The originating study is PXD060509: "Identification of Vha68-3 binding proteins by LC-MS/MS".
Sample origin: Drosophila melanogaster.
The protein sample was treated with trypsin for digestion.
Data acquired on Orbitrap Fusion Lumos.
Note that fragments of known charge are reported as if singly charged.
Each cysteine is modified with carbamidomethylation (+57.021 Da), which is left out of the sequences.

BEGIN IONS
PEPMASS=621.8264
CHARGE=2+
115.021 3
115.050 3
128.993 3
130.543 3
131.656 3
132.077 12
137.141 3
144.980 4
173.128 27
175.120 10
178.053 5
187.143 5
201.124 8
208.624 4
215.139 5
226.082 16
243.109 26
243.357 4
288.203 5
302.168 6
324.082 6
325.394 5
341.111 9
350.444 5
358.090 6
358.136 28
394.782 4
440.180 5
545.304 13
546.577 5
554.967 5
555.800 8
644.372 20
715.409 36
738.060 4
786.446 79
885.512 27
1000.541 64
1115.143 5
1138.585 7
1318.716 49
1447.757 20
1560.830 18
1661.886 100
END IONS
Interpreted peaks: 175.120 is y1 | 288.203 is y2 | 545.304 is y4 | 644.372 is y5 | 715.409 is y6 | 786.446 is y7 | 885.512 is y8 | 1000.541 is y9 | 243.109 is b2 | 358.136 is b3 | 555.800 is y10-H2O²⁺ | 226.082 is b2-NH3 | 341.111 is b3-NH3 | 440.180 is b4-NH3
Candidate sequences:
1. NQDVAAVQEIR, probability 0.99
Share of listed intensity explained: 51%
Backbone bonds with an ion: 8 of 10
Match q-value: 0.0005
Observed mass: 1241.638 Da